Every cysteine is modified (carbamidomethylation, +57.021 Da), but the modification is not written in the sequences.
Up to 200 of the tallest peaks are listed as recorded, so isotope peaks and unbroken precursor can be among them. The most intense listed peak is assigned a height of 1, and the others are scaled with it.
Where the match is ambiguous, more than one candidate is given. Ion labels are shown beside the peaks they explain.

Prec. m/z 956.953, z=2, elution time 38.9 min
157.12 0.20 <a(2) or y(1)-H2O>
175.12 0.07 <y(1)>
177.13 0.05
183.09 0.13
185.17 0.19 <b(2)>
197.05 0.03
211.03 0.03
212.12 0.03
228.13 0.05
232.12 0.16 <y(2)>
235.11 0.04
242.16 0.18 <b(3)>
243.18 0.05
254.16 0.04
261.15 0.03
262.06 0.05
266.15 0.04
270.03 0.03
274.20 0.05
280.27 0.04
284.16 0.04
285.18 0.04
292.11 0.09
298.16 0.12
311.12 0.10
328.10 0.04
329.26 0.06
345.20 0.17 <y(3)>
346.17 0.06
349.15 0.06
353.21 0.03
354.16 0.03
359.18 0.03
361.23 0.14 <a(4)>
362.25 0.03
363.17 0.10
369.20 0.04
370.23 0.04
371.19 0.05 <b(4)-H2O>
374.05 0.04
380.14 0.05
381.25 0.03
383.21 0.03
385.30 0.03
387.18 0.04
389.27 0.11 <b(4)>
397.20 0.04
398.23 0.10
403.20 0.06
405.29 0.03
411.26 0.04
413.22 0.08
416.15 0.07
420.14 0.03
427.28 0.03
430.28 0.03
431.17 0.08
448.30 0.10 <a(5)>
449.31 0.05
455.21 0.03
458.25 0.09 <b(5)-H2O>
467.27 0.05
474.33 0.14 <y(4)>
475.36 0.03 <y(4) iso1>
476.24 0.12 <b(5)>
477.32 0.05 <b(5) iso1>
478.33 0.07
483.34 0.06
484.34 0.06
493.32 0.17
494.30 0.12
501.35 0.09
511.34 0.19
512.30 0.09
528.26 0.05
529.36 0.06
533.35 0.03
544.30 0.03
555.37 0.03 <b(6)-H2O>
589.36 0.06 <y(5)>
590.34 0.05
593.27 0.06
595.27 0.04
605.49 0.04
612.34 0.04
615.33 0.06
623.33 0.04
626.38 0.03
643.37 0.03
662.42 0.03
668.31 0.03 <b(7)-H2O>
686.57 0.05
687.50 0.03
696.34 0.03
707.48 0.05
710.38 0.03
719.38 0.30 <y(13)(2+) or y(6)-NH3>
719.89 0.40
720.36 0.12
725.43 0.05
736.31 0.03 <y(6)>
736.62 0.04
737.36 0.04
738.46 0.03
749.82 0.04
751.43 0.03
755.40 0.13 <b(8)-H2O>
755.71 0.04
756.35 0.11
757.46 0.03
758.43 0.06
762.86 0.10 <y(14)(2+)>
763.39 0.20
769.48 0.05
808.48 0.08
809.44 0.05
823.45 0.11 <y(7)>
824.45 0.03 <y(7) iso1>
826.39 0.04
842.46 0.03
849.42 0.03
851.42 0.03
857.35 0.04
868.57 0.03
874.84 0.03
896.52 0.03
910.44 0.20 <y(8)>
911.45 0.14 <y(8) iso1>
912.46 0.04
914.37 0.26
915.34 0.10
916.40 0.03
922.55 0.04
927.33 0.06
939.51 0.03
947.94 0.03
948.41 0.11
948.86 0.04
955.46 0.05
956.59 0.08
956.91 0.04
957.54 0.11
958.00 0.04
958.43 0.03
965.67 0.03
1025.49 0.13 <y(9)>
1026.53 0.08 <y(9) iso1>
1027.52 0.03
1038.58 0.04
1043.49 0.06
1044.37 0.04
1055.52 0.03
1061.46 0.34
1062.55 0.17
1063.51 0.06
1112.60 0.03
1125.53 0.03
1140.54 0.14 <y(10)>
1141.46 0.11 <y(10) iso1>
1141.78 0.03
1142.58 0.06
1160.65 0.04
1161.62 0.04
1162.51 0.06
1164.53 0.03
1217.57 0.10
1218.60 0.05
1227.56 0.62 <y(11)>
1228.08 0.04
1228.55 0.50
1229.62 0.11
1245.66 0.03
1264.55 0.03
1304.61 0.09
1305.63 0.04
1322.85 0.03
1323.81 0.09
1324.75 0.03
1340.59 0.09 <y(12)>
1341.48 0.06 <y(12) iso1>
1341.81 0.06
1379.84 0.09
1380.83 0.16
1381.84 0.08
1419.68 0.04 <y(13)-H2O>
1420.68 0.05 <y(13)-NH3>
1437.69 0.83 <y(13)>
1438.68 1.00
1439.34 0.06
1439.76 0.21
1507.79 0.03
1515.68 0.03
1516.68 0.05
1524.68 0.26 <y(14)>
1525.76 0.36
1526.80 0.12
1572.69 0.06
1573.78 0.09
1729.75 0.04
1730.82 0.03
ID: ALGFSPISDDSSFDEIGR (confident, 99%)
Elemental formula: C83H125N21O31; Theoretical neutral mass: 1911.8850 Da; Share of listed intensity explained: 32%; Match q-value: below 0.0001; Residues whose order the peaks leave open: A1-L2

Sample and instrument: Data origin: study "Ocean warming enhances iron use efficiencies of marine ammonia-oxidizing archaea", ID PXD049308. organism=Nitrosopumilus maritimus SCM1. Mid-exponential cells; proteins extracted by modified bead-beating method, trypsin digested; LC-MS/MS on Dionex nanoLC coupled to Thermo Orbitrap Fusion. Enzyme: trypsin. These spectra were measured on Orbitrap Fusion. Fragment m/z values are accurate only to about 0.5.